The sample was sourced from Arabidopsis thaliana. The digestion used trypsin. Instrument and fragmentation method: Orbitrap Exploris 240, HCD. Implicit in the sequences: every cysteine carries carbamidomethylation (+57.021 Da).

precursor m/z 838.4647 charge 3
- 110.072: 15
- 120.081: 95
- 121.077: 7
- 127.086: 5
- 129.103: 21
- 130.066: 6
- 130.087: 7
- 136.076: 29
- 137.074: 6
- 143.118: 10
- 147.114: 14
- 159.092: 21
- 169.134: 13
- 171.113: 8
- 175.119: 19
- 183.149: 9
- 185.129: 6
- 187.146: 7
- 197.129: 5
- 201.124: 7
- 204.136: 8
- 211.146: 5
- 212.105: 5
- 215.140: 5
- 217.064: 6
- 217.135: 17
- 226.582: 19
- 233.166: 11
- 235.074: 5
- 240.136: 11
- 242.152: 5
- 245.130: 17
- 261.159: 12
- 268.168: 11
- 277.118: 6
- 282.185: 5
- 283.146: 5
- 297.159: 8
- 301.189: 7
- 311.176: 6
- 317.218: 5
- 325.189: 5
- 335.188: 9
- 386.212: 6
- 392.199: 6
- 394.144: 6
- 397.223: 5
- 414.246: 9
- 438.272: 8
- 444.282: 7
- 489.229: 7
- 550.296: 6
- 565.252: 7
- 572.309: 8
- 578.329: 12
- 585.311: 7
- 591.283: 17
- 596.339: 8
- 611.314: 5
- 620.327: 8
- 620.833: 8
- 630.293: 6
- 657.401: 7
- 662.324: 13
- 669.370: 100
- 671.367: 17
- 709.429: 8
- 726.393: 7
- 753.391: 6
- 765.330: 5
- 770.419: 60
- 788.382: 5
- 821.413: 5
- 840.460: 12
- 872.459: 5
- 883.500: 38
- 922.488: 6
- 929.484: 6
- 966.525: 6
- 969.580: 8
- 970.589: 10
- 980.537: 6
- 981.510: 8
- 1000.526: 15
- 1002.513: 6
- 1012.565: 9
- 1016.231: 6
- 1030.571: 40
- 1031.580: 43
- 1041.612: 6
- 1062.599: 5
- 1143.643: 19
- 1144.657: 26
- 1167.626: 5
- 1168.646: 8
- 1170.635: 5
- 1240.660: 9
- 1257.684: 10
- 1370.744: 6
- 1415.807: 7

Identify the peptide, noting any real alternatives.
  GISM(ox)SVAPLGAVSAILFITPSAPAAR (99%)

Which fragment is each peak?
120.081 (F immonium), 143.118 (a2), 171.113 (b2), 175.119 (y1), 183.149 (int PL-CO), 185.129 (int AI), 187.146 (int IT-CO), 197.129 (int IT-H2O), 201.124 (int IS), 211.146 (int PL), 215.140 (int IT), 217.064 (int SM(ox)-H2O), 233.166 (int LF-CO), 235.074 (int SM(ox)), 240.136 (b3-H2O), 242.152 (int LGA), 261.159 (int LF), 268.168 (int VAP), 335.188 (y7^2), 397.223 (y4-NH3), 414.246 (y4), 438.272 (int PLGAV), 572.309 (y6), 591.283 (b6), 662.324 (b7), 669.370 (y7), 753.391 (y8-NH3), 770.419 (y8), 872.459 (b9), 883.500 (y9), 929.484 (b10), 1000.526 (b11), 1012.565 (y10-H2O), 1030.571 (y10), 1031.580 (y10 M+1), 1143.643 (y11), 1370.744 (b15)

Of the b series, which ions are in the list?
b2, b6, b7, b9, b10, b11 and b15.

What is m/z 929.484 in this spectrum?
You are looking at b10 at m/z 929.484, which corresponds to the first 10 residues (GISMSVAPLG), charge 1+.